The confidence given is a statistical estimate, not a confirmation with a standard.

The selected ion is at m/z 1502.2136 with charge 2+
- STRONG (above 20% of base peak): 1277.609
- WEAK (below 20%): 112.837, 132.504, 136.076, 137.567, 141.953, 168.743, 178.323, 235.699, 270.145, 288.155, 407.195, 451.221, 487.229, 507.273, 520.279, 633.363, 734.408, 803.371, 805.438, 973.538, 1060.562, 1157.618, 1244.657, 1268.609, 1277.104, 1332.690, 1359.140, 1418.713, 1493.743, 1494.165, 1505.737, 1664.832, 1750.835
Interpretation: SSLYPGAFNSSAASSASSSSPSPAATLLMEK (probable)
Modified residues: none | Theoretical neutral mass: 3002.4179 Da | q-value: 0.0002 | Neutral mass: 3002.413 Da | Residues the ladder does not order: S1-L3, P5-A13, S14-A16, P23-A24, M29-K31
Annotation: {"136.076": "immonium Y", "270.145": "b3-H2O+", "288.155": "b3+", "407.195": "y3+", "451.221": "b4+", "487.229": "internal PGAFN", "520.279": "y4+", "633.363": "y5+", "734.408": "y6+", "805.438": "y7+", "973.538": "y9+", "1060.562": "y10+", "1157.618": "y11+", "1244.657": "y12+", "1268.609": "y27-NH3++", "1277.104": "y27++", "1418.713": "y14+", "1505.737": "y15+", "1750.835": "y18+"}

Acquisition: Species listed for the study: Yarrowia lipolytica and Rhodotorula toruloides. Recorded for this sample: strain: IFO0880; material: cells; method: label-free data-dependent acquisition, Orbitrap Fusion Lumos. Cleaved with trypsin. Precursors were fragmented using HCD.